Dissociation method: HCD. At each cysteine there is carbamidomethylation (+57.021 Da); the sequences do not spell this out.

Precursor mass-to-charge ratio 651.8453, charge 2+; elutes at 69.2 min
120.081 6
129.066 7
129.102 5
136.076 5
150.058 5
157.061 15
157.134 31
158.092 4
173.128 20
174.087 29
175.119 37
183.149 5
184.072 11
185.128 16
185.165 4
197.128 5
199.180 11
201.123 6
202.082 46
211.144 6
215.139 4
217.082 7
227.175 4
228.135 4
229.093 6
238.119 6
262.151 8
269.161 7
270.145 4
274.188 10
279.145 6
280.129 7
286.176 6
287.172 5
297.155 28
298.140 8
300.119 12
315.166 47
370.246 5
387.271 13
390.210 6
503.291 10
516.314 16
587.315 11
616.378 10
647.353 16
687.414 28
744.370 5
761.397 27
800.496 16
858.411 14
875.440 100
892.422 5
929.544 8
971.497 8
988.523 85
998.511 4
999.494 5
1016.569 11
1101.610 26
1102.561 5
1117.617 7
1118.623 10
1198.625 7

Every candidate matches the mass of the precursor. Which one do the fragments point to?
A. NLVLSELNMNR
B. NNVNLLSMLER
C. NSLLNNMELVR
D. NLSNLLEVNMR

C, peptide NSLLNNMELVR.

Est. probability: 99%
Assignments:
- y7, 875.440
- y8, 988.523
- b3, 315.166
- b2, 202.082
- y1, 175.119
- a2, 174.087
- b3-H2O, 297.155
- y6, 761.397
- y9, 1101.610
- internal SL-CO, 173.128
- y4, 516.314
- y5, 647.353
- y7-NH3, 858.411
- y3, 387.271
- internal LL-CO, 199.180
- b2-H2O, 184.072
- y2, 274.188
- b3-NH3, 298.140
- y8-NH3, 971.497
- internal NN, 229.093
- internal SL, 201.123
- a3, 287.172
- y6-NH3, 744.370
- y3-NH3, 370.246
- internal LN, 228.135
- internal LL, 227.175
- y1-NH3, 158.092